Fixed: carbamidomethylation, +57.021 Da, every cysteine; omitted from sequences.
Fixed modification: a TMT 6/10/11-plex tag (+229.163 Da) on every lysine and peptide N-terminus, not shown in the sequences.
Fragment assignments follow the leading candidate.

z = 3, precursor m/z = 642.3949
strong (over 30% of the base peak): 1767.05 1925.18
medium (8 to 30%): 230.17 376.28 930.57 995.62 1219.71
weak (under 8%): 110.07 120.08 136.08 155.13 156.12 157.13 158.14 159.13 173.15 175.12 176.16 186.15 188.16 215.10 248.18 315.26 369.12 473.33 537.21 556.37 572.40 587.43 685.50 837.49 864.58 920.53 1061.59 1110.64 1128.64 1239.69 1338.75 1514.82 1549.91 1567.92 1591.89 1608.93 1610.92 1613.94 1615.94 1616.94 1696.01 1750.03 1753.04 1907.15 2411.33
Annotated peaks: 230.17 is tag ion, 376.28 is y1+, 587.43 is b1+, 864.58 is y3+, 930.57 is b4+, 995.62 is y4+, 1110.64 is y5+, 1239.69 is y6+, 1338.75 is y7+, 1549.91 is b7+, 1925.18 is parent+
Possible identities: {"KVEDMMKK": "fairly high"}
Modified residues: only the fixed ones; Formula: C74[13C]16H157N15[15N]4O21S2; Monoisotopic mass: 1924.1661 Da

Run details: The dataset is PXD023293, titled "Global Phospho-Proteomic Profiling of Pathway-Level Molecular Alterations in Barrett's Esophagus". Sample species: Homo sapiens. Sample conditions: material: esophageal biopsy; multiplexed: Barrett's esophagus, paired adjacent normal and non-Barrett's control biopsies. The protease here was trypsin. Acquired on Q Exactive HF-X. Where isotope peaks gave a fragment's charge, it was converted to its singly charged m/z.